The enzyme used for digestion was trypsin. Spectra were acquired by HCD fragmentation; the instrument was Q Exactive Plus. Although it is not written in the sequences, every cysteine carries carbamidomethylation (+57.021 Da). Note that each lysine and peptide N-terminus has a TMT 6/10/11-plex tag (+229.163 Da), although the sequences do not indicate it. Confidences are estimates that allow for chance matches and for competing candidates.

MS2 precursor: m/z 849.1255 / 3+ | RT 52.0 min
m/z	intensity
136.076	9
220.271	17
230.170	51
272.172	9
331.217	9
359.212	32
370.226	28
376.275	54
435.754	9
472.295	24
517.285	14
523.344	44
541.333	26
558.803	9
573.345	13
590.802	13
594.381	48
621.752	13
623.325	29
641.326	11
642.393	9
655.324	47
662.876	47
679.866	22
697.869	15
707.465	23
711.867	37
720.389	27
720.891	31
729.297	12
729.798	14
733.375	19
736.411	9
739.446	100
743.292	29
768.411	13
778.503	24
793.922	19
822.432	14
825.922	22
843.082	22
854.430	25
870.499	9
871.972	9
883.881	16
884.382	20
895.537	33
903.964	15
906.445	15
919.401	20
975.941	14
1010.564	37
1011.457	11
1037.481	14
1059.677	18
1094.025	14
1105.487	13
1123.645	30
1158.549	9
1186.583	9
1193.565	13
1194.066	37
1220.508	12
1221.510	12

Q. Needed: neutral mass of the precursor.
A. First m/z − 1.00728, then × 3: 2544.355 Da.

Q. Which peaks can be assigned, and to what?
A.
136.076 → immonium Y
230.170 → whole tag
272.172 → y2
370.226 → y7 2+
435.754 → b6 2+
517.285 → b7 2+
590.802 → b8 2+
642.393 → y6
655.324 → b9 2+
711.867 → b10 2+
739.446 → y7
768.411 → b11 2+
825.922 → b12 2+
854.430 → b13 2+
870.499 → b6
895.537 → y9
903.964 → b14 2+
1010.564 → y10
1123.645 → y11

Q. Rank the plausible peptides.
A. RENAAVYM[Oxidation]ELLDGVPGLSLPR (99%)

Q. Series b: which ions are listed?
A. b6, b7, b8, b9, b10, b11, b12, b13 and b14.

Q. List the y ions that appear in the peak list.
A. y2, y6, y7, y9, y10 and y11.

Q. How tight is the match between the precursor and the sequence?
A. We calculate m/z 849.1264, so the error is -1.0 ppm.

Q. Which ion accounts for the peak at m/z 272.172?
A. The peak at m/z 272.172 is y2: the last 2 residues (PR), charge 1+.